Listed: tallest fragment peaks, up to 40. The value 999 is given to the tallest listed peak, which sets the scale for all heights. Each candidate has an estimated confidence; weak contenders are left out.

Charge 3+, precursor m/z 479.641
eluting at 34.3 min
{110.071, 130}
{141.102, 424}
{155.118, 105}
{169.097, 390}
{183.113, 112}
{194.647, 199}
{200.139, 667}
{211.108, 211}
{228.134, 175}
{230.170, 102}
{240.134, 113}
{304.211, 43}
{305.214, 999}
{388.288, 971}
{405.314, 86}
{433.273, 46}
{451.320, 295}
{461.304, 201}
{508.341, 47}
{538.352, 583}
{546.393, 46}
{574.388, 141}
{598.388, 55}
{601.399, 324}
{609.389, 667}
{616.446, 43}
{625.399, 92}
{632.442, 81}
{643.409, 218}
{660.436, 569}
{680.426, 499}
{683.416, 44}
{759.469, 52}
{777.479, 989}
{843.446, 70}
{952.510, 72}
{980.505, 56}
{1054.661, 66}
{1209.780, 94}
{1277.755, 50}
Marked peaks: 451.32: y1+ +K[TMTpro], 538.35: y2+ +S, 609.39: y3+ +A, 680.43: y4+ +A, 777.48: y5+ +P, 1209.78: y6+ +K[TMTpro], 228.13: b2+ +NL, 660.44: b3+ +K[TMTpro], 759.47: y5-H2O+, 211.11: b2-NH3+, 643.41: b3-NH3+, 200.14: a2+, 632.44: a3+, 141.10: internal PA-CO, 169.10: internal PA, 240.13: internal PAA, 546.39: internal LK[TMTpro], 601.40: internal K[TMTpro]PA, 305.21: tag ion
Rank 1: NLK[TMTpro]PAASK[TMTpro]
Match confidence: 0.99
Modifications: a TMTpro tag on K3 and a TMTpro tag on K8
Chemical formula: C52[13C]14H115N13[15N]4O17
Theoretical neutral mass: 1435.9008 Da
Matched intensity: 73%
Bonds covered: 6 of 7
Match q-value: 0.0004
Measured neutral mass: 1435.901 Da

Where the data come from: Material from Rattus norvegicus was analysed. Proteolysis was carried out with trypsin. MS instrument: Q Exactive HF.